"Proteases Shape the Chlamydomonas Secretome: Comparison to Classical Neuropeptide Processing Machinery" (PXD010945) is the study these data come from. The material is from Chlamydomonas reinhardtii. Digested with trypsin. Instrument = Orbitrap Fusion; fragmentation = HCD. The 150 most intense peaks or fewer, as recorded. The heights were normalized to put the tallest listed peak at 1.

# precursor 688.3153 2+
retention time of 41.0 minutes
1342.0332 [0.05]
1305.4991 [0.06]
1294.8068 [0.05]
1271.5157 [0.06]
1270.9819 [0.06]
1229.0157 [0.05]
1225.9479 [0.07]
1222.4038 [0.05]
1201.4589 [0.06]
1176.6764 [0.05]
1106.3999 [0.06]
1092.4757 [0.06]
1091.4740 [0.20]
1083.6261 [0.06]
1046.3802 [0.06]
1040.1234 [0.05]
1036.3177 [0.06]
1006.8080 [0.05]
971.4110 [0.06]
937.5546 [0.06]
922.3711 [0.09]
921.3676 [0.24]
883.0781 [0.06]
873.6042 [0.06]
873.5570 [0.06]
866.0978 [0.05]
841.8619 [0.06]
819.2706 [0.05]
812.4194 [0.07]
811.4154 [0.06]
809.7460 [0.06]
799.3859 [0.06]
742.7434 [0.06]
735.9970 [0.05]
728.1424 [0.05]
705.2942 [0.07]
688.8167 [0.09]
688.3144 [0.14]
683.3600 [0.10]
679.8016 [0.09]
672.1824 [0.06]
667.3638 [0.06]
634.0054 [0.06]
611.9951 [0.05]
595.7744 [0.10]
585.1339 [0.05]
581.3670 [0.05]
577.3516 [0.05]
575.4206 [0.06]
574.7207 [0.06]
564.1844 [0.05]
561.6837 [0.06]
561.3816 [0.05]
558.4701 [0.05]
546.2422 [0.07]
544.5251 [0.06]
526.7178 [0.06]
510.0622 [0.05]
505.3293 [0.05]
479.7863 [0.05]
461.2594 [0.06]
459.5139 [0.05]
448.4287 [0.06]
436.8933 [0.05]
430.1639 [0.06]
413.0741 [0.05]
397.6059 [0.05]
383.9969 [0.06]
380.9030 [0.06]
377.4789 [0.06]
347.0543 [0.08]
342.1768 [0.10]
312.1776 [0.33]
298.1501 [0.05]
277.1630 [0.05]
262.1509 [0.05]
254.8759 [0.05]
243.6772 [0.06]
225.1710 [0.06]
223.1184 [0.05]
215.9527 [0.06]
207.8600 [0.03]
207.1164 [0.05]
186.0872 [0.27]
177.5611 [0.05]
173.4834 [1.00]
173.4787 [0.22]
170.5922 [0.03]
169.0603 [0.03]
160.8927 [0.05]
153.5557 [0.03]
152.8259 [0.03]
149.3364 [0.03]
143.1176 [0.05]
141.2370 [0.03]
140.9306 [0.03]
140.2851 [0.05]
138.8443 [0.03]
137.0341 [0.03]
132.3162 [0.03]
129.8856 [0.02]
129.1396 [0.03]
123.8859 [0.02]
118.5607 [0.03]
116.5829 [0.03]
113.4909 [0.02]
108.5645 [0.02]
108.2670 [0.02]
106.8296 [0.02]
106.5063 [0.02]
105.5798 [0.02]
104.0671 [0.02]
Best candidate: ANVGIDTYDDHR - 0.99
PTMs: none; Cleavages seen: 6 of 11; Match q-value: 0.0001; Protein match: 3-phosphoshikimate 1-carboxyvinyltransferase (CHLRE_03g181300v5, A8JH48); Taxon: Chlamydomonas reinhardtii
Interpreted peaks: 312.1776: y_2, 186.0872: b_2, 921.3676: y_7, 1091.4740: y_9, 688.3144: parent²⁺, 595.7744: y_10²⁺, 342.1768: b_4, 922.3711: y_7 iso1, 688.8167: parent²⁺ iso1, 679.8016: parent-NH3²⁺, 546.2422: y_9²⁺, 705.2942: y_5, 1092.4757: y_9 iso1, 169.0603: b_2-NH3